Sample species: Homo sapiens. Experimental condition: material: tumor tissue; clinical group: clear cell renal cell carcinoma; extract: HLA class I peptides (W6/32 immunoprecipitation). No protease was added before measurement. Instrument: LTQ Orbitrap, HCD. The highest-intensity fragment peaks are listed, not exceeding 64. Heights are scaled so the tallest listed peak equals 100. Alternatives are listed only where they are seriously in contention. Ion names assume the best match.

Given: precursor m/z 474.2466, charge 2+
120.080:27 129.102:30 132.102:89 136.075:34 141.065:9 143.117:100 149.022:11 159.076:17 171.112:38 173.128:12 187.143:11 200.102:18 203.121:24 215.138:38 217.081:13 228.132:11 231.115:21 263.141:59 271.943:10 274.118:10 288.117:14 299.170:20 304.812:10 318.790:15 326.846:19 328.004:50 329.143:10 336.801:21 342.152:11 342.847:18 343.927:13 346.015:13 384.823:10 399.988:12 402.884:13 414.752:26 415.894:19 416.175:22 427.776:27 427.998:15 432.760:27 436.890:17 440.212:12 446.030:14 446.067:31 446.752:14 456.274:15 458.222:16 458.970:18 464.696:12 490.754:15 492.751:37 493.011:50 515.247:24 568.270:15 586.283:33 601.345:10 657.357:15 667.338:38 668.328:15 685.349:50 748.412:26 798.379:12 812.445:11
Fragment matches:
  132.102 y1
  263.141 y2
  299.170 internal-AQV
  440.212 b4-H2O
  458.222 b4
  568.270 b5-H2O
  586.283 b5
  657.357 a6
  667.338 b6-H2O
  668.328 b6-NH3
  685.349 b6
  798.379 b7-H2O
Top hit: EEKAQVML, probability 80%; else GLSEAQVML, probability 10%
Measured neutral mass: 946.479 Da